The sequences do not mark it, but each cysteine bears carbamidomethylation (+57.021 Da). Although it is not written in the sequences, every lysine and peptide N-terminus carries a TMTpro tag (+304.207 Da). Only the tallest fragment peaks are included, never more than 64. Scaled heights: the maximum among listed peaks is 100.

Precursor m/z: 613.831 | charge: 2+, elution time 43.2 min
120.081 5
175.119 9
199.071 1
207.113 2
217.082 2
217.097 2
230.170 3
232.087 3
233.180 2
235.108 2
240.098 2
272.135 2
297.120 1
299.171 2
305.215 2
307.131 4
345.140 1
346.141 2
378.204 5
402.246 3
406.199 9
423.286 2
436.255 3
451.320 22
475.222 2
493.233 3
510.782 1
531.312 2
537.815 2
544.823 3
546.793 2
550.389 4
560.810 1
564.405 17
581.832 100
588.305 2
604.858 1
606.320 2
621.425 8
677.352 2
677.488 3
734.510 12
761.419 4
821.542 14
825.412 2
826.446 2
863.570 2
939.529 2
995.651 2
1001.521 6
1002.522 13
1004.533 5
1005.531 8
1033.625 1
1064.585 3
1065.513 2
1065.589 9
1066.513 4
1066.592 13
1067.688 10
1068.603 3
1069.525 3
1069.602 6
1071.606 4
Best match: MM[Oxidation]LELNR
Certainty: 80%
Other candidates: M[Oxidation]MLELNR 5%
These differ only in where the modification sits.
Protein: IQ calmodulin-binding motif-containing protein 1 (Iqcb1, Q8BP00)
Protein positions: 335-341
Species: Mus musculus
Fragment assignments for the leading candidate:
175.119: y1
272.135: y2-NH3
305.215: cleaved tag
402.246: y3
436.255: b1
581.832: parent-CH4SO++
761.419: b4-CH4SO
825.412: b4

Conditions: The origin of the sample is Mus musculus. Sample details: extract: streptavidin-enriched biotinylated proteins; fraction: fraction 8. The proteins were cleaved with trypsin. Ions fragmented via HCD.